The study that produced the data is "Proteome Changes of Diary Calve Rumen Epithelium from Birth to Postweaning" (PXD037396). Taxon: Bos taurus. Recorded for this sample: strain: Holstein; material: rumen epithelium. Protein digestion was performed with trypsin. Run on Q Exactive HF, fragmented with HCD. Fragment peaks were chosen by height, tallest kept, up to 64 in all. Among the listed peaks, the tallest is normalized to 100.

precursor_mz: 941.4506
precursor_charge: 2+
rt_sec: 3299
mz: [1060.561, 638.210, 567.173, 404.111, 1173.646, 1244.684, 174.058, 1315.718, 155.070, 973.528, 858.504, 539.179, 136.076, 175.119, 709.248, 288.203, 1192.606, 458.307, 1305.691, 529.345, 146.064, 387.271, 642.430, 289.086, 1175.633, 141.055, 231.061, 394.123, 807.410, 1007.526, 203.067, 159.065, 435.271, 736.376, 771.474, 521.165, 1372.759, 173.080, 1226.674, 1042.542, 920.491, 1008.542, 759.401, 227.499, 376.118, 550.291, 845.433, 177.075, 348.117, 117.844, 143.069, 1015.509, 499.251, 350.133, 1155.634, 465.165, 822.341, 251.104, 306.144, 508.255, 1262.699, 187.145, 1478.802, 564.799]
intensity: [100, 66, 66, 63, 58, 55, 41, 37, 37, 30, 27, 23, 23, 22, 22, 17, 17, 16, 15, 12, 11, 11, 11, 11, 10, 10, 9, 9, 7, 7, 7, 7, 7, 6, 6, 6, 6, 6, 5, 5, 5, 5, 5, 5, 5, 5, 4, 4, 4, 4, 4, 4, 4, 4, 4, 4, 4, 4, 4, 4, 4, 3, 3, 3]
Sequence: (ac)-MDDYAALSDSELAAVLR
P(correct): 99%
Matched intensity: 79%; Cleavages seen: 16 of 16; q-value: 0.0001; Protein: EMD protein (EMD, Q3SX08); Protein positions: 1-17; Observed mass: 1880.887 Da; Order not shown by the fragments: none
Assignments: 1060.561 y10 | 638.210 b5 | 567.173 b4 | 404.111 b3 | 1173.646 y11 | 1244.684 y12 | 174.058 b1 | 1315.718 y13 | 973.528 y9 | 858.504 y8 | 539.179 a4 | 136.076 imm Y | 175.119 y1 | 709.248 b6 | 288.203 y2 | 458.307 y4 | 529.345 y5 | 146.064 a1 | 387.271 y3 | 642.430 y6 | 289.086 b2 | 231.061 DD internal | 394.123 DDY internal | 203.067 SD internal | 771.474 y7 | 1226.674 y12-H2O | 1042.542 y10-H2O | 376.118 a3 | 350.133 DYA internal | 1155.634 y11-H2O | 465.165 DDYA internal | 822.341 b7 | 306.144 YAA internal